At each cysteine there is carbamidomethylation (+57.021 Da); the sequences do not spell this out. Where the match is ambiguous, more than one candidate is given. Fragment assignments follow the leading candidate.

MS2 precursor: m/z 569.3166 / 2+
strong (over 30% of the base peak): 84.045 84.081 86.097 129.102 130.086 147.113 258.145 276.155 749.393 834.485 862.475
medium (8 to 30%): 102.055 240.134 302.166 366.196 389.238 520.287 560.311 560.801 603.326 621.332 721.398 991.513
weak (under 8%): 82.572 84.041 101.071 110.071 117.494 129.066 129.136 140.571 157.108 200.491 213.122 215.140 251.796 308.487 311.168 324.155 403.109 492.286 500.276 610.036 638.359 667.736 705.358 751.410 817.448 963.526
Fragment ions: 147.113 = y1, 276.155 = y2, 389.238 = y3, 520.287 = b4, 621.332 = b5, 311.168 = b5²⁺, 749.393 = b6, 862.475 = b7, 991.513 = b8, 129.102 = y1-H2O, 130.086 = y1-NH3, 258.145 = y2-H2O, 500.276 = y4-NH3, 603.326 = b5-H2O, 302.166 = b5-H2O²⁺, 366.196 = b6-H2O²⁺, 721.398 = a6, 834.485 = a7, 963.526 = a8, 560.311 = precursor-H2O²⁺, 560.801 = precursor-NH3²⁺, 84.045 = immonium E-H2O, 84.081 = immonium K-NH3, 86.097 = immonium L/I, 101.071 = immonium Q, 102.055 = immonium E
Potential peptides:
1. RLSYTQLEK (0.99)
Modified residues: none
Molecular formula: C50H84N14O16
Theoretical neutral mass: 1136.6190 Da
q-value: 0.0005
Neutral mass: 1136.619 Da
Order not fixed by the main ion series: R1-Y4

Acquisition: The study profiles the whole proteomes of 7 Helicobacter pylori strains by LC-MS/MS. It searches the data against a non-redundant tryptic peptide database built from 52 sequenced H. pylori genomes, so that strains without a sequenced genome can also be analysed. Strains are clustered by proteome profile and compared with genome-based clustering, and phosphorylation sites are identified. Conditions of this sample: organism: Helicobacter pylori. Protease for the digest: trypsin.